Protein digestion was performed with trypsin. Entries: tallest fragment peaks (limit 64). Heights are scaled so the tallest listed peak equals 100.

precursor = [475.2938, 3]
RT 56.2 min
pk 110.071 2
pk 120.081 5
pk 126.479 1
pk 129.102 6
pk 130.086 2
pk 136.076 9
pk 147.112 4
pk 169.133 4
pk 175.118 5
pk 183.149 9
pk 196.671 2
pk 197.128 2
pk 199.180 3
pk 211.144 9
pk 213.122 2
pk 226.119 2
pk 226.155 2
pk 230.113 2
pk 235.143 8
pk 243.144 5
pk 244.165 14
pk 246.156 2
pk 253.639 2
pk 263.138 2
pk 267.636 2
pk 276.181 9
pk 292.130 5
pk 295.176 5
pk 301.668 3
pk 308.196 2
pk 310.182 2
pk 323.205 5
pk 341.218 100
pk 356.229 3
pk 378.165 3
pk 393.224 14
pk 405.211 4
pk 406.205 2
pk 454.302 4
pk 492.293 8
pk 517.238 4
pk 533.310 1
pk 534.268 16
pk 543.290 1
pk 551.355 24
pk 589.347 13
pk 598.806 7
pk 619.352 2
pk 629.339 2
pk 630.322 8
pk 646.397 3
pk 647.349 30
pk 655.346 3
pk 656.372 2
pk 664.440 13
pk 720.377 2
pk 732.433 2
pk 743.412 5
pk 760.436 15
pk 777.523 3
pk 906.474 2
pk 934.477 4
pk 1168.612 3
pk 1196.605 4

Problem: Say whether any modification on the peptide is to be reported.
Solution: No modifications to list.

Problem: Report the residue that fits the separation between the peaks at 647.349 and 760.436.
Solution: It works out to 113.087, which fits leucine or isoleucine (L/I) (residue mass 113.084).

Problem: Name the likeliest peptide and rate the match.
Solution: NKYQILLPLPPK
Reliability: 0.99
Other contenders: nothing close

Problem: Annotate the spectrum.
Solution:
341.218 y3
647.349 b5
551.355 y5
534.268 b4
760.436 b6
244.165 y2
664.440 y6
136.076 Imm-Y
183.149 internal-LP-CO
276.181 y5²⁺
211.144 internal-LP
630.322 b5-NH3
129.102 y1-H2O
743.412 b6-NH3
292.130 internal-YQ
323.205 y3-H2O
243.144 b2
405.211 internal-YQI
517.238 b4-NH3
147.112 y1
454.302 y4
777.523 y7
130.086 y1-NH3
308.196 internal-PLP
267.636 b4²⁺
226.119 b2-NH3
619.352 a5
226.155 y2-H2O
629.339 b5-H2O
406.205 b3
533.310 internal-KYQI
Likely also present: YVDVHRPLSEIPVFAR, charge 4, m/z 475.26; its peaks: y1 175.118, y2 246.156, b2 263.138, b3 378.165, y3 393.224, y4 492.293, y5 589.347, b10 1196.605